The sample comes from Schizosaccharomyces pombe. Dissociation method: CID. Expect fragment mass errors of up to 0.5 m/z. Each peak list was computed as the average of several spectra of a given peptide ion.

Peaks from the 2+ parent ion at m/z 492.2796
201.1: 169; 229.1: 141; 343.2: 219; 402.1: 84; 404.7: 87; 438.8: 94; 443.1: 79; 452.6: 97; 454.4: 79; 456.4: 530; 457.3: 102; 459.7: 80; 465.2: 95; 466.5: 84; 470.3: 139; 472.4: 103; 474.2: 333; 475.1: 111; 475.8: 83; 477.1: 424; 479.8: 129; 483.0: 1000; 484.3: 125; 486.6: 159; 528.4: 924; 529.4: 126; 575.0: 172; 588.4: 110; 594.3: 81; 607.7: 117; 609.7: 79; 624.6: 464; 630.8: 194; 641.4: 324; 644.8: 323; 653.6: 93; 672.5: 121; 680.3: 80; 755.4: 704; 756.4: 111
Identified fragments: y(5) at 528.4, y(6) at 641.4, y(7) at 755.4, b(2) at 229.1, b(3) at 343.2, b(4) at 456.4, a(2) at 201.1, precursor-18(2+) at 483.0, b(4) iso1 at 457.3, y(5) iso1 at 529.4, y(7) iso1 at 756.4
Likeliest peptide: DLNLPNLGK
Certainty: 90%
Mods: none; Molecular formula: C43H74N12O14; Monoisotopic mass: 982.5447 Da; Matched intensity: 51%; Cleavages seen: 3 of 8; Protein: Enhancer of mRNA-decapping protein 4-like protein pdc1 (pdc1, O13892); Position in protein: 13-21